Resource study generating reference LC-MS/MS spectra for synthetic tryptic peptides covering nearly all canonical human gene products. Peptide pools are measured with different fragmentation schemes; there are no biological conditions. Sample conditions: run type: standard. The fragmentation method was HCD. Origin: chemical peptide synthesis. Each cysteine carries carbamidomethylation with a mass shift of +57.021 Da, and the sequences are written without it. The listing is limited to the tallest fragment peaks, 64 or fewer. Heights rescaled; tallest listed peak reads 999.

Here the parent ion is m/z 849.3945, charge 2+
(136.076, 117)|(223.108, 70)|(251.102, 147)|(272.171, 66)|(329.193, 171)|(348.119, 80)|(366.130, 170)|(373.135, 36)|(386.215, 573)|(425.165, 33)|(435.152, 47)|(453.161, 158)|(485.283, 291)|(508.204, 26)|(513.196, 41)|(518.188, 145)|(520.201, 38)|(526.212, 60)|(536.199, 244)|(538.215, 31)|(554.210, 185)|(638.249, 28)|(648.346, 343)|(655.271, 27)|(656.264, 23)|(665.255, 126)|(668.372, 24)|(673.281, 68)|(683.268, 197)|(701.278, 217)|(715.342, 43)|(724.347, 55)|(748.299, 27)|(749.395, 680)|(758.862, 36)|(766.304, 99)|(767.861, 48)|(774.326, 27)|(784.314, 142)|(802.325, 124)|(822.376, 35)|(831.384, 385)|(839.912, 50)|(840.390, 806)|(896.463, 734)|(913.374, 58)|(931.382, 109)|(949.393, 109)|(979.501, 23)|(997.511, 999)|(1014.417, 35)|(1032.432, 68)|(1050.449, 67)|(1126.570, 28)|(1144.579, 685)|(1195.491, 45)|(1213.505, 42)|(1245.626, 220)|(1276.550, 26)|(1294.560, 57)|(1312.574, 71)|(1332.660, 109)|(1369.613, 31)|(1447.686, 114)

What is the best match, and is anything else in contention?
YSDSTFTFTYVGGPR
Confidence: 99%

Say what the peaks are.
136.076 is imm Y, 223.108 is a2, 251.102 is b2, 272.171 is y2, 329.193 is y3, 348.119 is b3-H2O, 366.130 is b3, 386.215 is y4, 425.165 is a4, 435.152 is b4-H2O, 453.161 is b4, 485.283 is y5, 526.212 is a5, 536.199 is b5-H2O, 554.210 is b5, 648.346 is y6, 673.281 is a6, 683.268 is b6-H2O, 701.278 is b6, 715.342 is y13-H2O^2, 724.347 is y13^2, 749.395 is y7, 758.862 is y14-H2O^2, 767.861 is y14^2, 774.326 is a7, 784.314 is b7-H2O, 802.325 is b7, 840.390 is parent-H2O^2, 896.463 is y8, 931.382 is b8-H2O, 949.393 is b8, 979.501 is y9-H2O, 997.511 is y9, 1032.432 is b9-H2O, 1050.449 is b9, 1126.570 is y10-H2O, 1144.579 is y10, 1195.491 is b10-H2O, 1213.505 is b10, 1245.626 is y11, 1294.560 is b11-H2O, 1312.574 is b11, 1332.660 is y12, 1447.686 is y13